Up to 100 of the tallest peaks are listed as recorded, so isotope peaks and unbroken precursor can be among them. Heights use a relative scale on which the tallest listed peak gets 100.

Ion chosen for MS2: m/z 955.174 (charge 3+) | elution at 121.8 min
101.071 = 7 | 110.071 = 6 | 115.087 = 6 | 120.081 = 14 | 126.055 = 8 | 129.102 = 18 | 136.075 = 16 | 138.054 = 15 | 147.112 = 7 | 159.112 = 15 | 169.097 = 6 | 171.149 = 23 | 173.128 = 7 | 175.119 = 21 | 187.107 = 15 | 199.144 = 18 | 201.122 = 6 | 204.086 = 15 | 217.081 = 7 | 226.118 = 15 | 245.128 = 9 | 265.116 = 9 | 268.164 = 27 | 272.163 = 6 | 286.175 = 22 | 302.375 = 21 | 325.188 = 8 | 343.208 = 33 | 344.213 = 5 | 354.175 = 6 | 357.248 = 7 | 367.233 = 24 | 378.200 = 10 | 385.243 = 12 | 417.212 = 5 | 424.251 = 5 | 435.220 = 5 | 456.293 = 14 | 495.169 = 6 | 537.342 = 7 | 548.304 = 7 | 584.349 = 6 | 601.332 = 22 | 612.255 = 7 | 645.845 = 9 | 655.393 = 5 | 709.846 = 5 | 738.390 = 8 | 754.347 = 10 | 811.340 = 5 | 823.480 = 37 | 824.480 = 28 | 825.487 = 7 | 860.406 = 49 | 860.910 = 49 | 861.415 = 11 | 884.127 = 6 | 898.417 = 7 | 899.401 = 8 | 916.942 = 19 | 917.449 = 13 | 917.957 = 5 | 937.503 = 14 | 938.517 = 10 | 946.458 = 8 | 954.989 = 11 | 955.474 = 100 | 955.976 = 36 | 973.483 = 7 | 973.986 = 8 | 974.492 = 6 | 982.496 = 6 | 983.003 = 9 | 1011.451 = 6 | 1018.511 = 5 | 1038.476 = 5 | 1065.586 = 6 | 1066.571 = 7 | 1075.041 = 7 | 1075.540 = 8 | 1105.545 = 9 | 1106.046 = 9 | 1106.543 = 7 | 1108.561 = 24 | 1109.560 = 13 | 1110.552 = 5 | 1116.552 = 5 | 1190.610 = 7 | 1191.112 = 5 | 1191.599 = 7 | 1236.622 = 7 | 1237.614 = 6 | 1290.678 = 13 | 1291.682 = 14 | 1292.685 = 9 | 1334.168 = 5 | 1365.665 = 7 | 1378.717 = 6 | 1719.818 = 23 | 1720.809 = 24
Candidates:
  VVSVVGITYLLPQEEQPLC(cam)HPTVER (firm, 99%)
Mods: carbamidomethylation on C19 | Calculated mass: 2862.4950 Da | Intensity explained: 45% | Bond coverage: 15 of 24 | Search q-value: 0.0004 | Observed mass: 2862.500 Da | Residues the ladder does not order: G6-I7, T8-Y9, P12-E14, P17-L18, P21-E24
Assigned peaks: immonium Q = 101.071, immonium H = 110.071, immonium Y = 136.075, a2 = 171.149, y1 = 175.119, b2 = 199.144, b3-H2O = 268.164, internal GIT = 272.163, b3 = 286.175, a4 = 357.248, b4-H2O = 367.233, internal ITY = 378.200, b4 = 385.243, internal GITY = 435.220, y5 = 601.332, internal PQEEQ = 612.255, y6 = 738.390, y14^2 = 860.406, y14^2 iso1 = 860.910, y14^2 iso2 = 861.415, y7 = 898.417, y15^2 = 916.942, y15^2 iso1 = 917.449, y15^2 iso2 = 917.957, y16^2 = 973.483, y16^2 iso1 = 973.986, y16^2 iso2 = 974.492, y18^2 = 1105.545, y18^2 iso1 = 1106.046, y18^2 iso2 = 1106.543, y9 = 1108.561, y9 iso1 = 1109.560, y9 iso2 = 1110.552, y20^2 = 1190.610, y20^2 iso1 = 1191.112, y20^2 iso2 = 1191.599, y10 = 1236.622, y10 iso1 = 1237.614, y11 = 1365.665, y14 = 1719.818, y14 iso1 = 1720.809
Probably mixed in: SVTDYDFAPFLNNSPQQNPAAQLPAR/3 at m/z 954.47, with b2 = 187.107, y3 = 343.208, y4 = 456.293, y5 = 584.349, y6 = 655.393, y8 = 823.480, y10 = 1065.586, y12 = 1290.678

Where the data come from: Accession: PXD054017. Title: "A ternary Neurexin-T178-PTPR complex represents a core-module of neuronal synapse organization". Organisms in this study: Mus musculus and Rattus norvegicus. Conditions of this sample: material: brain membrane fraction; treatment: none (input membranes); method: Q Exactive HF-X, HCD top25. Protease for the digest: trypsin. Fragmentation technique: HCD.